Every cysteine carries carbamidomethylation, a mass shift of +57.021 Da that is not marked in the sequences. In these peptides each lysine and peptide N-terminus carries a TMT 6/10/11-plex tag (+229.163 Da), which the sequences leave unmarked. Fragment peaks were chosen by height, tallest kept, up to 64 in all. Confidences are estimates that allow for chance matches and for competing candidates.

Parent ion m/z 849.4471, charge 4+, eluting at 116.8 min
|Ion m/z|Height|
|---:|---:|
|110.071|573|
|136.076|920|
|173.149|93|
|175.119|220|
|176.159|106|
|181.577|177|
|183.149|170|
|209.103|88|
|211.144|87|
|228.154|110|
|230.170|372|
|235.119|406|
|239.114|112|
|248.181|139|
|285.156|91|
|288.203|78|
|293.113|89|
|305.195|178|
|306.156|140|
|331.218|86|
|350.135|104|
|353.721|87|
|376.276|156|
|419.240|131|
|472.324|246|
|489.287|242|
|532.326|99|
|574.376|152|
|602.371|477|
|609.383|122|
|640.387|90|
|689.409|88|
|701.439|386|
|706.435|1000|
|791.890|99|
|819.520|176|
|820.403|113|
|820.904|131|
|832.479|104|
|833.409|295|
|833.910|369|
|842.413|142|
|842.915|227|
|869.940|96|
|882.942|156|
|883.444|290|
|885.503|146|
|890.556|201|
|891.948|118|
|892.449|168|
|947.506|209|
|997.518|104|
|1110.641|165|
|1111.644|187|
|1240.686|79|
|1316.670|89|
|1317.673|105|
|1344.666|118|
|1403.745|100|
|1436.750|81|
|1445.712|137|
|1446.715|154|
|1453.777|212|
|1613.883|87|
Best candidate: TTGIVMDSGD[-18.0106]GVTHTVPIYEGYALPHAILR
Match probability: 0.55
Close rivals: TTGIVMDS[-18.0106]GDGVTHTVPIYEGYALPHAILR, probability 0.20
Precursor neutral mass: 3393.759 Da
Matched peaks (first sequence): [(175.119, "y1"), (288.203, "y2"), (472.324, "y4"), (609.383, "y5"), (305.195, "y5^2"), (706.435, "y6"), (353.721, "y6^2"), (819.520, "y7"), (890.556, "y8"), (1110.641, "y10"), (331.218, "b1"), (489.287, "b3"), (602.371, "b4"), (701.439, "b5"), (832.479, "b6"), (947.506, "b7"), (1344.666, "b12"), (1445.712, "b13"), (791.890, "b14^2"), (842.413, "b15^2"), (891.948, "b16^2"), (228.154, "y4-17^2"), (689.409, "y6-17"), (833.409, "b15-18^2"), (882.942, "b16-18^2"), (574.376, "a4"), (1316.670, "a12"), (183.149, "int. PI-28"), (209.103, "int. HA"), (211.144, "int. PI"), (235.119, "int. PH"), (239.114, "int. TH"), (293.113, "int. YE"), (306.156, "int. PHA"), (350.135, "int. YEG"), (419.240, "int. ALPH"), (532.326, "int. PHAIL"), (110.071, "immonium H"), (136.076, "immonium Y"), (230.170, "tag ion"), (833.910, "b15-18^2 M+1"), (842.915, "b15^2 M+1"), (883.444, "b16-18^2 M+1"), (892.449, "b16^2 M+1"), (1111.644, "y10 M+1"), (1317.673, "a12 M+1"), (1446.715, "b13 M+1")]

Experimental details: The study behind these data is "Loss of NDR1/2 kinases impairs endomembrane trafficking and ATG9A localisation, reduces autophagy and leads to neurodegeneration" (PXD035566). The specimen is from Mus musculus. Recorded for this sample: strain: C57BL/6J background; material: hippocampus; time: postnatal day 20; extract: total proteome (phospho-enrichment flow-through), high-pH reversed-phase fraction; tmt mix: 5 control and 5 Ndr1/2 double knockout hippocampi; fraction: high-pH fraction 4. Proteins were proteolysed with trypsin. Instrument: Orbitrap Eclipse; fragmentation: HCD.